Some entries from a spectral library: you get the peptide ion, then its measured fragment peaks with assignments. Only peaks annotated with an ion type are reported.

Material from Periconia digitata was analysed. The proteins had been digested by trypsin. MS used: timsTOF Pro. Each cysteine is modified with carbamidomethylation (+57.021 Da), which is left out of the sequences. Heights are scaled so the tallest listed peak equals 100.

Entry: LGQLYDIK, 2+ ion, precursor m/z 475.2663
m=260.1940 h=6 <y2> | m=271.1720 h=6 <a3> | m=299.1690 h=2 <b3> | m=381.2060 h=1 <y6-H2O++> | m=390.2190 h=1 <y6++> |
m=392.1790 h=1 <int LYD> | m=538.2800 h=14 <y4> | m=651.3660 h=26 <y5> | m=673.3170 h=5 <b6-NH3> | m=690.3470 h=4 <b6> |
m=761.4130 h=3 <y6-H2O> | m=762.4030 h=11 <y6-NH3> | m=779.4260 h=19 <y6> | m=819.4270 h=11 <y7-NH3> | m=836.4470 h=100 <y7>
Certainty: 99%

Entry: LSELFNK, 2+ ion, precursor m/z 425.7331
m=261.1530 h=8 <y2> | m=302.1660 h=2 <a3> | m=312.1520 h=4 <b3-H2O> | m=408.2250 h=10 <y3> | m=521.3030 h=20 <y4> |
m=632.3330 h=6 <y5-H2O> | m=650.3450 h=46 <y5> | m=719.3690 h=4 <y6-H2O> | m=737.3780 h=100 <y6>
Certainty: 99%